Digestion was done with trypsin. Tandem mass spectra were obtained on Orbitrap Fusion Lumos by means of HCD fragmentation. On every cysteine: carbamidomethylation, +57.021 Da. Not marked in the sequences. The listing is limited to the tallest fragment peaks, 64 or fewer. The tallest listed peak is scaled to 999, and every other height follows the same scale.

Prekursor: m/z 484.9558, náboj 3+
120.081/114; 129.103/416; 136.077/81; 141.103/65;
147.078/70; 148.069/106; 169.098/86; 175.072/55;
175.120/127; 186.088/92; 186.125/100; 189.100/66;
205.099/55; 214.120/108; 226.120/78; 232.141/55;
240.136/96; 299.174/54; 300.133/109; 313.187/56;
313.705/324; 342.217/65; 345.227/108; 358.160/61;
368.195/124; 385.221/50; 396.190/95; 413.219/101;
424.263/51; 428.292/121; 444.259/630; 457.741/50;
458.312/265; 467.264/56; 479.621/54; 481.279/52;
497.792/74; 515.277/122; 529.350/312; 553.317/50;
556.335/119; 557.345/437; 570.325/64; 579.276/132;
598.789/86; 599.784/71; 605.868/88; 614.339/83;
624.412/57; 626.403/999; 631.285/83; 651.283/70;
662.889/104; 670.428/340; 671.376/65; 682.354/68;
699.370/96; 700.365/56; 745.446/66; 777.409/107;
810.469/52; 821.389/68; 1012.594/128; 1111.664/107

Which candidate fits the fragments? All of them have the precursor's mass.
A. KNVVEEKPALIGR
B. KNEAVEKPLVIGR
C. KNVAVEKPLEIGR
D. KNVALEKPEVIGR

Candidate A, KNVVEEKPALIGR.

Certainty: 0.99
Fragment matches: y1 = 175.120, b2-NH3 = 226.120, y2 = 232.141, NVV internal = 313.187, y6 2+ = 313.705, b3 = 342.217, y3 = 345.227, b4-NH3 = 424.263, y4 = 458.312, y9-H2O 2+ = 497.792, y5 = 529.350, y10 2+ = 556.335, b5 = 570.325, y11 2+ = 605.868, y6 = 626.403, y12 2+ = 662.889, a6 = 671.376, b6-NH3 = 682.354, b6 = 699.370, y9 = 1012.594, y10 = 1111.664